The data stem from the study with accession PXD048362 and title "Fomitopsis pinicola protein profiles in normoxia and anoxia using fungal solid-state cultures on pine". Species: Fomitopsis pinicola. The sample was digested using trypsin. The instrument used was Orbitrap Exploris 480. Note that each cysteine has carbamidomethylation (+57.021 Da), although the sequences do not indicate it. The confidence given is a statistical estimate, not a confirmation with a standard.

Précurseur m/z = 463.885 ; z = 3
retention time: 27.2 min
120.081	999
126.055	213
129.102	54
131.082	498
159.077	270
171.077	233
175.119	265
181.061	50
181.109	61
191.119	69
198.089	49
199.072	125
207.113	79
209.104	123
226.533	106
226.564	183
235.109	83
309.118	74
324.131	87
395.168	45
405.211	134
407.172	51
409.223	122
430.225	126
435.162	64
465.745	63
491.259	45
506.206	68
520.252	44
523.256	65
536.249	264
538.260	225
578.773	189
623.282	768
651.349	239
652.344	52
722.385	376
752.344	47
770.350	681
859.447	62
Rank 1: ESQDAHAIESFR
How sure: very strong
Chemical formula: C58H88N18O22; Matched intensity: 41%; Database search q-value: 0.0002; Residues whose order the peaks leave open: E1-Q3, S10-F11
Explained peaks: imm F (120.081), y1 (175.119), b2-H2O (199.072), int(DAH) (324.131), int(DAHA) (395.168), y3 (409.223), y7 2+ (430.225), y8 2+ (465.745), y4-H2O (520.252), y9 2+ (523.256), y4 (538.260), y10-NH3 2+ (578.773), y5 (651.349), y6 (722.385), y7 (859.447)
Likely interfering peptide: SAFSMTER [z=2] - b2 (159.077), y3 (405.211), y4 (536.249), y5 (623.282), y6 (770.350)